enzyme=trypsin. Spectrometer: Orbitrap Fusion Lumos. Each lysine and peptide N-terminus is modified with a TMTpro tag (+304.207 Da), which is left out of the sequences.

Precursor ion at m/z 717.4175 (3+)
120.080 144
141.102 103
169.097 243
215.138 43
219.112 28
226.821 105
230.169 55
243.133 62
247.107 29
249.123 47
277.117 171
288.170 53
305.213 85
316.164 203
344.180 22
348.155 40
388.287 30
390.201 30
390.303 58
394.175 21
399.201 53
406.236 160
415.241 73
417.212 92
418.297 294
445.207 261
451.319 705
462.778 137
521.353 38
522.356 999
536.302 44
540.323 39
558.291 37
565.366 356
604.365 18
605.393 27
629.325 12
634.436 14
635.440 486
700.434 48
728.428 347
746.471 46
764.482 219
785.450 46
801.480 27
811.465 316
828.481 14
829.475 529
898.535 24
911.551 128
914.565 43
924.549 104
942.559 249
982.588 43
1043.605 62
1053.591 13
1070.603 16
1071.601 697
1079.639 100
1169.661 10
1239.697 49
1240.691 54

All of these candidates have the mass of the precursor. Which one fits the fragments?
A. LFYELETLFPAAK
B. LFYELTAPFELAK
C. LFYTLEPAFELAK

LFYTLEPAFELAK, candidate C.

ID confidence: 99%
Assigned peaks: y1 451.319, y2 522.356, y3 635.440, y4 764.482, y5 911.551, y6 982.588, y7 1079.639, y7(2+) 540.323, b1 418.297, b2 565.366, b3 728.428, b4 829.475, b5 942.559, b6 1071.601, b8 1239.697, y4-H2O 746.471, b4-H2O 811.465, b5-H2O 924.549, b6-H2O 1053.591, a1 390.303, a3 700.434, a4 801.480, a5 914.565, a6 1043.605, int PA-CO 141.102, int PA 169.097, int TL 215.138, int AF 219.112, int LE 243.133, int FE-CO 249.123, int FE 277.117, int PAF 316.164, int TLE 344.180, int AFE 348.155, int FEL 390.201, int EPAF 445.207, int PAFEL 558.291, int PAFELA 629.325, imm. F 120.080, intact tag 305.213, b8+i 1240.691